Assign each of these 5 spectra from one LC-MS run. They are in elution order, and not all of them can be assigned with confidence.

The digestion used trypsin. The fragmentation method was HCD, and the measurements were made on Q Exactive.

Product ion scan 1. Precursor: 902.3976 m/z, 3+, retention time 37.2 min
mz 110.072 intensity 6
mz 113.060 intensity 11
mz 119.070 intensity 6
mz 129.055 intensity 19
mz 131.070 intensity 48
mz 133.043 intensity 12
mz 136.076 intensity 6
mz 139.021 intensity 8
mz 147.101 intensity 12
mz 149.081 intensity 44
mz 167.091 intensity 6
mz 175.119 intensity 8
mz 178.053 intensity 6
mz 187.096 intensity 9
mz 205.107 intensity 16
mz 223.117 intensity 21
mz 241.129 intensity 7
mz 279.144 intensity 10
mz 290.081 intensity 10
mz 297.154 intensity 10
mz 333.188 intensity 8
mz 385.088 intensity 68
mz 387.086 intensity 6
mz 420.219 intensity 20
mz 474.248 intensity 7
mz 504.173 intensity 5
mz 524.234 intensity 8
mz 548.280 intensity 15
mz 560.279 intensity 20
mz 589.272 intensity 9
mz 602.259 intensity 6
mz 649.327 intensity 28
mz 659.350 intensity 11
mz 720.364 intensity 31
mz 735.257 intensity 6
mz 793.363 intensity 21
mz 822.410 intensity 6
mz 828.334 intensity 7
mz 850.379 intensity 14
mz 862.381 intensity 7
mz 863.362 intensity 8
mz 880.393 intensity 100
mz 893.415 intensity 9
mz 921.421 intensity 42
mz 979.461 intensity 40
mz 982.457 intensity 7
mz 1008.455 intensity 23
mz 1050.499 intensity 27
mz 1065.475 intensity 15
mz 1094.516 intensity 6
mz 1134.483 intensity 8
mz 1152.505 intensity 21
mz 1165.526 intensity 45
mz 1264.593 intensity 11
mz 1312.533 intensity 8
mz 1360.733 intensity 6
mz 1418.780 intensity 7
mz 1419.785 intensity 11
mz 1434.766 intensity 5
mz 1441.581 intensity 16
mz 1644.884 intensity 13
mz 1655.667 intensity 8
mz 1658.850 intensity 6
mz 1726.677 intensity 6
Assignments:
y1	175.119
y3	333.188
y4	420.219
y5	548.280
y6	649.327
y7	720.364
y8	880.393
y9	979.461
y10	1050.499
y11	1165.526
y12	1264.593
b4	474.248
b5	589.272
b7	793.363
b8	850.379
b9	921.421
b10	1008.455
b11	1065.475
b12	1152.505
b13	1312.533
b14	1441.581
b16	1655.667
b16²⁺	828.334
y8-H2O	862.381
y8-NH3	863.362
b11-H2O²⁺	524.234
int C[Carbamidomethyl]E	290.081
int C[Carbamidomethyl]EVD	504.173
imm(C(cam))	133.043
imm(Y)	136.076
Interpretation: [Delta:H(2)C(2)]-AGYRDGFGASGSC[Carbamidomethyl]EVDAVC[Carbamidomethyl]ATQSGTR 0.80 / anything else 0.20

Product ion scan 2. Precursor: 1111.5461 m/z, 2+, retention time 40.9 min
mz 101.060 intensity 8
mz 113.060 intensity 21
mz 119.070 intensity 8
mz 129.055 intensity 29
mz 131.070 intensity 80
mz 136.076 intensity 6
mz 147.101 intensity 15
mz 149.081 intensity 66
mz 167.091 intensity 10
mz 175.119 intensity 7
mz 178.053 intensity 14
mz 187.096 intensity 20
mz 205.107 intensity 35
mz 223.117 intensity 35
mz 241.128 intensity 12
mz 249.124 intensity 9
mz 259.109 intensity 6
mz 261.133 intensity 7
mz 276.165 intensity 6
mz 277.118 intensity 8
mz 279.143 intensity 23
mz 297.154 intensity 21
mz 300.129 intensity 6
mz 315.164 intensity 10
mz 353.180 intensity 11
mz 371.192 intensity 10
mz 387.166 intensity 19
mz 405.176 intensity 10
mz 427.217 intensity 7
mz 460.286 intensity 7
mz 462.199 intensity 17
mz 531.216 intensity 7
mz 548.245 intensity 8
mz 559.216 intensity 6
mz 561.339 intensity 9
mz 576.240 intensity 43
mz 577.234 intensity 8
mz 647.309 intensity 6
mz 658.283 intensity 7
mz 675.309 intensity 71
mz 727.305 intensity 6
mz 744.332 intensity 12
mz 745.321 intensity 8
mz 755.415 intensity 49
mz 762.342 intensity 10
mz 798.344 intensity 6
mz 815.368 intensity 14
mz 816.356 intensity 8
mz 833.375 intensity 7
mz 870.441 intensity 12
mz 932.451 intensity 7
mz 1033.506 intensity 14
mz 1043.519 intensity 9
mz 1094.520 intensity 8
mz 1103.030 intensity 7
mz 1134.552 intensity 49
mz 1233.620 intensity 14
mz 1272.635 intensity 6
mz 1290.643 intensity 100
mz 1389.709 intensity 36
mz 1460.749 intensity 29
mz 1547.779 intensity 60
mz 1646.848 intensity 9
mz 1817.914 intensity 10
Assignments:
y1	175.119
y2	276.165
y4	460.286
y5	561.339
y7	755.415
y8	870.441
y9	1033.506
y10	1134.552
y11	1233.620
y12	1290.643
y13	1389.709
y14	1460.749
y15	1547.779
y16	1646.848
y18	1817.914
b2	277.118
b3	405.176
b4	462.199
b5	576.240
b6	675.309
b7	762.342
b8	833.375
b9	932.451
y12-H2O	1272.635
b2-H2O	259.109
b3-H2O	387.166
b5-NH3	559.216
b6-NH3	658.283
b7-H2O	744.332
b7-NH3	745.321
b8-H2O	815.368
b8-NH3	816.356
a2	249.124
a5	548.245
prec-NH3²⁺	1103.030
int QGN	300.129
int SAVG	315.164
imm(Y)	136.076
Interpretation: [Delta:H(2)C(2)]-YSQGNVSAVGVTYDGHTALTR 0.80 / anything else 0.20

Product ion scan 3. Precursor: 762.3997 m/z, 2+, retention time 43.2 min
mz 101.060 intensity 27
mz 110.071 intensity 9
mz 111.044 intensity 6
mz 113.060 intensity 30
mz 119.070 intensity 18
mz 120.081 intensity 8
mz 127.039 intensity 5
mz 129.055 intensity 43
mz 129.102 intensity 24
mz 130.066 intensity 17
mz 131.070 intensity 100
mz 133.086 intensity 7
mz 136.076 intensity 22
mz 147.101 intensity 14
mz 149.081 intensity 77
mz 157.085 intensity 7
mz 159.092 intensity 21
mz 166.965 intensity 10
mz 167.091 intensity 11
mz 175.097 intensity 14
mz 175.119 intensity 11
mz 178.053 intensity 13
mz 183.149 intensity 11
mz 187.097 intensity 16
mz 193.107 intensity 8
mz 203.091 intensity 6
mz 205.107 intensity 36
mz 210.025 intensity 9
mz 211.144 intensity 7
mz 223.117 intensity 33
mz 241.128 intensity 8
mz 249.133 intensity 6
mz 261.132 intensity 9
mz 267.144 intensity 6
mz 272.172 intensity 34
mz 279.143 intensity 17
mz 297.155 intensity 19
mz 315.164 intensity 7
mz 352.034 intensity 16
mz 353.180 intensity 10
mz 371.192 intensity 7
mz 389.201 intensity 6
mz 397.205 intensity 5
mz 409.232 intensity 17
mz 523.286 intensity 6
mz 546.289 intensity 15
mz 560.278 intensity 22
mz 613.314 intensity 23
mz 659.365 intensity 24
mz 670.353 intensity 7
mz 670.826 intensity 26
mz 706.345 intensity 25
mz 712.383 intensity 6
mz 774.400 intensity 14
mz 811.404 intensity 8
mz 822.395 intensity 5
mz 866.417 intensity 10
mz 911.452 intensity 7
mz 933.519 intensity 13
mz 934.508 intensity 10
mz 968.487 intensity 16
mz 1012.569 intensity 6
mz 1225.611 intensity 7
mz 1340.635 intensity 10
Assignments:
y1	175.119
y2	272.172
y3	409.232
y4	546.289
y5	659.365
y6	774.400
y7	911.452
y8	968.487
y11	1225.611
y11²⁺	613.314
imm(H)	110.071
Interpretation: IANGSLGHDIHHPR 0.90
Stretches of unproven order: I1-N3, G4-L6

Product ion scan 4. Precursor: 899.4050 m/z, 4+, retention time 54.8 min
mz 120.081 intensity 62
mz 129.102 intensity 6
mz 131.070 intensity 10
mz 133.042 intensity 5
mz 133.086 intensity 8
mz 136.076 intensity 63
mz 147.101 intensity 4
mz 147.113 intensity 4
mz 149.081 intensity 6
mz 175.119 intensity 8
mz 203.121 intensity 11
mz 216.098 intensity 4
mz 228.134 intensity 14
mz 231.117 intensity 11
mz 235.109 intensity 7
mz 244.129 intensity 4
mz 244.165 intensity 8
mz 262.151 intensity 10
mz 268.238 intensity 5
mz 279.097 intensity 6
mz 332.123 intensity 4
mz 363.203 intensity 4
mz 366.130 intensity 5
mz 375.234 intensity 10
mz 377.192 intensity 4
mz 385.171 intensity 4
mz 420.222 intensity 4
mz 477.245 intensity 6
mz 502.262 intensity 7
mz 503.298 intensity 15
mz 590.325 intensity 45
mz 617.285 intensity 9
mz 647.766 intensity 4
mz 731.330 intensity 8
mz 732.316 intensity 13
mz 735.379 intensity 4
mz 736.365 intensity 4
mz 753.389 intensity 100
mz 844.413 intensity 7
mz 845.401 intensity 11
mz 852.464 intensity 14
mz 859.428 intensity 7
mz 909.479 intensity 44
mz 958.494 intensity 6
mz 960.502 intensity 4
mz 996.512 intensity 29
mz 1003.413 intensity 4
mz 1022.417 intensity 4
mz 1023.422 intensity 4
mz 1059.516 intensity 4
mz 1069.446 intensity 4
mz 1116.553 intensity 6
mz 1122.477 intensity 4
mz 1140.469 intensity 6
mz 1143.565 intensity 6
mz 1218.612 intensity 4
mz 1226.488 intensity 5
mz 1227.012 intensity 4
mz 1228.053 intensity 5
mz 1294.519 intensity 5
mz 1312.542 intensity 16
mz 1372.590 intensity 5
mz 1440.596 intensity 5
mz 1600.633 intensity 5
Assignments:
y1	175.119
y2	262.151
y3	375.234
y4	503.298
y5	590.325
y6	753.389
y6²⁺	377.192
y7	852.464
y8	909.479
y9	996.512
y10	1143.565
y21²⁺	1228.053
b3	228.134
b11	1069.446
b12	1140.469
b23²⁺	1226.488
y6-H2O	735.379
y6-NH3	736.365
b12-H2O	1122.477
int SQ	216.098
int FS	235.109
int SGV	244.129
int DY	279.097
imm(F)	120.081
imm(C(cam))	133.042
imm(Y)	136.076
Interpretation: GGLYGGPSYC[Carbamidomethyl]GAPTSQRN[Deamidated]DYFSDFSGVYSQISR 0.35 / GGLYGGPSYC[Carbamidomethyl]GAPTSQRNDYFSDFSGVYSQISR via the M+1 peak 0.30 / GGLYGGPSYC[Carbamidomethyl]GAPTSQR[Deamidated]NDYFSDFSGVYSQISR 0.15 / GGLYGGPSYC[Carbamidomethyl]GAPTSQ[Deamidated]RNDYFSDFSGVYSQISR 0.05

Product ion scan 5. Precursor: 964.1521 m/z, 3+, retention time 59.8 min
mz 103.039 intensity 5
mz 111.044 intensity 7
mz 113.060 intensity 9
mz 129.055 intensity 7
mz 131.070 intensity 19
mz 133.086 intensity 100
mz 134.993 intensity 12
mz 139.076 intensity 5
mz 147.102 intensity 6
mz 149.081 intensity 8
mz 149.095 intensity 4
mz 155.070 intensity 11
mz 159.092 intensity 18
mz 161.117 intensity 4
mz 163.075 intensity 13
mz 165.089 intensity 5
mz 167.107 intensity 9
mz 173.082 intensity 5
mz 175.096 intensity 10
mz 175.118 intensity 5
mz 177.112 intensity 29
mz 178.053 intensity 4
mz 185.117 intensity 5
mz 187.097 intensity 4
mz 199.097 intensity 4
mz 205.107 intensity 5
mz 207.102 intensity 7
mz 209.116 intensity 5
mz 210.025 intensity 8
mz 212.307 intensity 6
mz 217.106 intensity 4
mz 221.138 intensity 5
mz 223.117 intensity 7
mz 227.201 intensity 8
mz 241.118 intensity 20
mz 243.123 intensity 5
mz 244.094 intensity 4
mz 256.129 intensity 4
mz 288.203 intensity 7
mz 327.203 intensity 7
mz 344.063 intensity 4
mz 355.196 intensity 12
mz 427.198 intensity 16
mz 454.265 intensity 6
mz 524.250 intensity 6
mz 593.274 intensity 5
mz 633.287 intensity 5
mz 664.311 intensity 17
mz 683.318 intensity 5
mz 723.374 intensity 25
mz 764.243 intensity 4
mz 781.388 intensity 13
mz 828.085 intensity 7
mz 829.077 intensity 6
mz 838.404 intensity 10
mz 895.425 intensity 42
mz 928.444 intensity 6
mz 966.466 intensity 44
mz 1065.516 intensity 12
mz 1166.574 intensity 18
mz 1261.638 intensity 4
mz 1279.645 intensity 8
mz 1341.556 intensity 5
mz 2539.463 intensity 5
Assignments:
y1	175.118
y2	288.203
y6	723.374
y7	838.404
y8	895.425
y9	966.466
y11	1166.574
b2	241.118
b3	427.198
b4	524.250
b7	781.388
y12-H2O	1261.638
b5-H2O	593.274
b6-H2O	664.311
int EGG	244.094
int PSA	256.129
int PSAV	355.196
int PSAVV	454.265
imm(W)	159.092
Interpretation: [Delta:H(2)C(2)]-VDWPSAVVEGGSSGSGLLTVAGDGSYQLR 0.40 / anything else 0.60